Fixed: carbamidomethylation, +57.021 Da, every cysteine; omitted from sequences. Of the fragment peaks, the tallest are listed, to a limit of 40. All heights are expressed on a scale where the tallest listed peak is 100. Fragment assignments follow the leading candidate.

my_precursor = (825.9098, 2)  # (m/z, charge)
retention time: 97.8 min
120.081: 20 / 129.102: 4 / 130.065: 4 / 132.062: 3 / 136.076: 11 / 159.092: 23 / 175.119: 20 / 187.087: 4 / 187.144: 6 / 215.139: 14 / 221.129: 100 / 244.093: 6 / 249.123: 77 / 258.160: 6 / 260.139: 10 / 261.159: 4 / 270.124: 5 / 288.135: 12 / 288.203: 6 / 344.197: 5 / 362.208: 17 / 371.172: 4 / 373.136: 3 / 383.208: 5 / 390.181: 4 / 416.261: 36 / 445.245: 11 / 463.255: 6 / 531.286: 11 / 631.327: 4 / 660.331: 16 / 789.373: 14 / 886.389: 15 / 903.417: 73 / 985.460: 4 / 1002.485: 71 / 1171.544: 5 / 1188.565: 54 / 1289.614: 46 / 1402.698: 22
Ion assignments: 120.081 immonium F, 159.092 immonium W, 175.119 y1, 187.144 internal LT-CO, 215.139 internal LT, 221.129 a2, 244.093 internal NE, 249.123 b2, 260.139 internal TW-CO, 261.159 internal FL, 270.124 internal TW-H2O, 288.135 internal TW, 288.203 y2, 344.197 b3-H2O, 362.208 b3, 373.136 internal NEE, 416.261 y3, 445.245 b4-H2O, 463.255 b4, 531.286 y4, 631.327 b5-H2O, 660.331 y5, 789.373 y6, 886.389 y7-NH3, 903.417 y7, 985.460 y8-NH3, 1002.485 y8, 1171.544 y9-NH3, 1188.565 y9, 1289.614 y10, 1402.698 y11
Putative IDs:
1. TFLTWVNEEDQLR (confident, 99%)
Modifications: none
Formula: C74H111N19O24
Calculated monoisotopic mass: 1649.8049 Da
Error: +0.1 ppm
Bond coverage: 11 of 12
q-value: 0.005
Residues the ladder does not order: T1-F2

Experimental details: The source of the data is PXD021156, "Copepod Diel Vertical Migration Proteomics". Sample conditions: organism: Pleuromamma xiphias; material: whole body (single copepod); setting: open ocean, subtropical Atlantic, plankton tow. Enzyme used for proteolysis: trypsin. Fragment spectra were generated by HCD and measured on Q Exactive.